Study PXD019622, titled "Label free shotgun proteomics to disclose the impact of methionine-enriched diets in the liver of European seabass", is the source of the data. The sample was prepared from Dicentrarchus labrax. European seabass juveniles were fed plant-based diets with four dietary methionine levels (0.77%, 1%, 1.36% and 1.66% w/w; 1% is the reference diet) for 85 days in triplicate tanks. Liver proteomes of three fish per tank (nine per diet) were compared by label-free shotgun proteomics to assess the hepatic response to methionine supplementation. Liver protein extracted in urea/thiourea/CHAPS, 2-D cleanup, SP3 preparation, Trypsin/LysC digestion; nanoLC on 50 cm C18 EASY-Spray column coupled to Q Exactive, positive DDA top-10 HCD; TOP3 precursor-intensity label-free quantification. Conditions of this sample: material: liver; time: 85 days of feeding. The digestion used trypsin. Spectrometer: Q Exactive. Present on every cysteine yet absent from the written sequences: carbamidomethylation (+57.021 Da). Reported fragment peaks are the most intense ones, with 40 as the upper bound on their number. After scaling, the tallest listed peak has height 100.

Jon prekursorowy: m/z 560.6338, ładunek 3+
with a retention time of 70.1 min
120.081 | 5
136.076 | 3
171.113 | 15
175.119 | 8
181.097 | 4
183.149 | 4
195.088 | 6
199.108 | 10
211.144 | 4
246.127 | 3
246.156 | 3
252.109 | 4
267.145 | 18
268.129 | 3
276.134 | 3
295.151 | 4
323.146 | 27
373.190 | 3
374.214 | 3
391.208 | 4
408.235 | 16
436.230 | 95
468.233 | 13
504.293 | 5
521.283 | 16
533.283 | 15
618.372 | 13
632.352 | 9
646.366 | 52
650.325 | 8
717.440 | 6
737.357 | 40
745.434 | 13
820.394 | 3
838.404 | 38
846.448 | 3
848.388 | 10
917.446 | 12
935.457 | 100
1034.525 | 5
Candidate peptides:
1. HGGAIPIVPTSEFQAR (99%)
Calculated monoisotopic mass: 1678.8791 Da | Matched intensity: 93% | Bonds covered: 14 of 15 | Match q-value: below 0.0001 | From protein: Glutamate dehydrogenase 1, mitochondrial (LOC127361278, A0A8P4K0K0) | Protein positions: 483-498
Peak annotations:
120.081 | 5 <imm F>
136.076 | 3 <?>
171.113 | 15 <PT-CO internal>
175.119 | 8 <y1+>
181.097 | 4 <PT-H2O internal>
183.149 | 4 <IP-CO internal>
195.088 | 6 <b2+>
199.108 | 10 <PT internal>
211.144 | 4 <IP internal>
246.127 | 3 <?>
246.156 | 3 <y2+>
252.109 | 4 <b3+>
267.145 | 18 <b6++>
268.129 | 3 <?>
276.134 | 3 <FQ internal>
295.151 | 4 <a4+>
323.146 | 27 <b4+>
373.190 | 3 <?>
374.214 | 3 <y3+>
391.208 | 4 <?>
408.235 | 16 <a5+>
436.230 | 95 <b5+>
468.233 | 13 <y8++>
504.293 | 5 <?>
521.283 | 16 <y4+>
533.283 | 15 <b6+>
618.372 | 13 <a7+>
632.352 | 9 <?>
646.366 | 52 <b7+>
650.325 | 8 <y5+>
717.440 | 6 <a8+>
737.357 | 40 <y6+>
745.434 | 13 <b8+>
820.394 | 3 <y7-H2O+>
838.404 | 38 <y7+>
846.448 | 3 <?>
848.388 | 10 <?>
917.446 | 12 <y8-H2O+>
935.457 | 100 <y8+>
1034.525 | 5 <y9+>